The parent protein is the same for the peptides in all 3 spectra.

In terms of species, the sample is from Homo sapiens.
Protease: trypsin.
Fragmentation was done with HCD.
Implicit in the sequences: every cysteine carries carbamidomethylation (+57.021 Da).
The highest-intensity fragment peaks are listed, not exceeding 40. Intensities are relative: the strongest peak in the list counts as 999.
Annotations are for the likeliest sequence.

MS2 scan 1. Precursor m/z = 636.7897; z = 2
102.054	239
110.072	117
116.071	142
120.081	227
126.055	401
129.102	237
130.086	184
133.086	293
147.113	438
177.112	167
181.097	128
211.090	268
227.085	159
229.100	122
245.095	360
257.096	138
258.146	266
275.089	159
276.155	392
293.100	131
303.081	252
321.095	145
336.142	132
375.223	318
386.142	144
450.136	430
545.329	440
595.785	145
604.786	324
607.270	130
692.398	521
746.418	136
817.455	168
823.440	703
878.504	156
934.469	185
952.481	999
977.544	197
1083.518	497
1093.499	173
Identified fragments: 147.11 (y(1) +K); 276.16 (y(2) +E); 375.22 (y(3) +V); 545.33 (y(5) +GL); 692.40 (y(6) +F); 823.44 (y(7) +M); 952.48 (y(8) +E); 1083.52 (y(9) +M); 321.10 (b(2) +[+42.0106]-M[+15.9949]M); 450.14 (b(3) +E); 129.10 (y(1)-18); 130.09 (y(1)-17); 258.15 (y(2)-18); 934.47 (y(8)-18); 257.10 (b(2)-64); 303.08 (b(2)-18); 293.10 (a(2)); 604.79 (precursor-64^2); 102.05 (E immonium); 120.08 (F immonium)
Likeliest peptide: [+42.0106]-M[+15.9949]MEMFGLVEK, probability 0.90; alternatively [+42.0106]-MM[+15.9949]EMFGLVEK, probability 0.05

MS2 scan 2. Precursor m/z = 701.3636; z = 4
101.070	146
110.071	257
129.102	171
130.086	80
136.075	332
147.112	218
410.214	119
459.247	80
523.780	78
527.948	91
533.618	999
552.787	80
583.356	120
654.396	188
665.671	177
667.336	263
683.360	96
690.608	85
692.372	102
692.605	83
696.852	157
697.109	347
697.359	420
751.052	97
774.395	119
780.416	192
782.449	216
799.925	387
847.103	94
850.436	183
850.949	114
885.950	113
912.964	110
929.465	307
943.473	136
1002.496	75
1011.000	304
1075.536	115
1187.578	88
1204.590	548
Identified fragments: 147.11 (y(1) +K); 667.34 (y(6)); 780.42 (y(7) +L); 459.25 (y(8)^2 +H); 799.93 (y(13)^2); 533.62 (y(13)^3); 885.95 (y(15)^2 +GD); 929.47 (y(16)^2 +S); 1011.00 (y(17)^2 +Y); 583.36 (b(5)); 654.40 (b(6) +A); 782.45 (b(7) +Q); 1204.59 (b(11)); 850.44 (b(15)^2); 943.47 (b(16)^2 +W); 774.40 (b(20)^3); 129.10 (y(1)-18); 130.09 (y(1)-17); 1002.50 (y(17)-17^2); 1187.58 (b(11)-17); 696.85 (precursor-18^4); 697.11 (precursor-17^4); 101.07 (Q immonium); 110.07 (H immonium); 136.08 (Y immonium); 697.36 (precursor-17^4+i)
Likeliest peptide: [+42.0106]-TRIGLAQYSGDPRIEWHLNAFSTK, probability 0.99

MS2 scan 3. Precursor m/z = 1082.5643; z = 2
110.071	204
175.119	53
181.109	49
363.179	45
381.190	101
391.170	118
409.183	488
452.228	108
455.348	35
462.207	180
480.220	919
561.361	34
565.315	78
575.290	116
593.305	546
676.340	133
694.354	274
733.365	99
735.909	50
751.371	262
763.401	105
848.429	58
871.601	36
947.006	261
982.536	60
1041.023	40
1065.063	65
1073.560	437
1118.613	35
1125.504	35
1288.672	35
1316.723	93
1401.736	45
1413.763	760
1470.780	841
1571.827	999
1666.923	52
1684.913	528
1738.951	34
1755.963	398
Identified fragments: 175.12 (y(1) +R); 763.40 (y(7)); 1118.61 (y(10) +ELI); 1316.72 (y(12) +PT); 1413.76 (y(13) +P); 1470.78 (y(14) +G); 1571.83 (y(15) +T); 1684.91 (y(16) +I); 1755.96 (y(17) +A); 947.01 (y(18)^2 +H); 982.54 (y(19)^2 +A); 409.18 (b(4)); 480.22 (b(5) +A); 593.31 (b(6) +I); 694.35 (b(7) +T); 751.37 (b(8) +G); 848.43 (b(9) +P); 1288.67 (b(13)); 1401.74 (b(14) +I); 1666.92 (y(16)-18); 391.17 (b(4)-18); 462.21 (b(5)-18); 575.29 (b(6)-18); 676.34 (b(7)-18); 733.37 (b(8)-18); 381.19 (a(4)); 452.23 (a(5)); 1073.56 (precursor-18^2); 110.07 (H immonium)
Likeliest peptide: [+42.0106]-ASAHAITGPPTELITSEVTAR, probability 0.99

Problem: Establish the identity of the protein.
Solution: Collagen alpha-1(XIV) chain (COL14A1, Q05707).